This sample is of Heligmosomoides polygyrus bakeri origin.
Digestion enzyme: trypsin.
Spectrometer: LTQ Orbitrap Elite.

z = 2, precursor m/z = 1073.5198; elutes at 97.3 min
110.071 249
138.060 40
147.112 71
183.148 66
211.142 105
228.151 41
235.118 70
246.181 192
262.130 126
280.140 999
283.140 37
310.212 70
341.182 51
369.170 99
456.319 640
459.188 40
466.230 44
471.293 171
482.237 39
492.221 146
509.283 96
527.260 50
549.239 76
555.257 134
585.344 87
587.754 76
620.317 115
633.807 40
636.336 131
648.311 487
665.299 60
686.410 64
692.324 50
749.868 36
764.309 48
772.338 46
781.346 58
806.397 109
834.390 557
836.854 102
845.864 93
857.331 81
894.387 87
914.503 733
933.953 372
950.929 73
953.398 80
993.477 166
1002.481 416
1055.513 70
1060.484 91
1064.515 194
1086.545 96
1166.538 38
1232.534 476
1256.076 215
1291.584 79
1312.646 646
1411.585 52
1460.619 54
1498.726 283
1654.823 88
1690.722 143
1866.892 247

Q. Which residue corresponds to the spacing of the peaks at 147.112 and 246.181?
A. For a gap of 99.069, the match is valine (V), with residue mass 99.068.

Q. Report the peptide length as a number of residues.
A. The peptide has 20 residues.

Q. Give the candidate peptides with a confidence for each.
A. AAHPDGVWPEGDPMTEPIVK - 99%

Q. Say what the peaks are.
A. imm H = 110.071, y1 = 147.112, internal PI-28 = 183.148, internal PI = 211.142, internal HP = 235.118, y2 = 246.181, b3-18 = 262.130, b3 = 280.140, internal PIV = 310.212, y4 = 456.319, internal PMTE = 459.188, b5 = 492.221, b6 = 549.239, internal PDGVW = 555.257, a7 = 620.317, b7 = 648.311, b13(2+) = 665.299, y6 = 686.410, y13(2+) = 749.868, b15-18(2+) = 772.338, b15(2+) = 781.346, a8 = 806.397, b8 = 834.390, b16-18(2+) = 836.854, b16(2+) = 845.864, b17(2+) = 894.387, y8 = 914.503, y17(2+) = 933.953, b18(2+) = 950.929, y18-18(2+) = 993.477, y18(2+) = 1002.481, b10 = 1060.484, precursor-18(2+) = 1064.515, y10 = 1086.545, b12 = 1232.534, y12 = 1312.646, b14 = 1460.619, y13 = 1498.726, y15 = 1654.823, b16 = 1690.722, y17 = 1866.892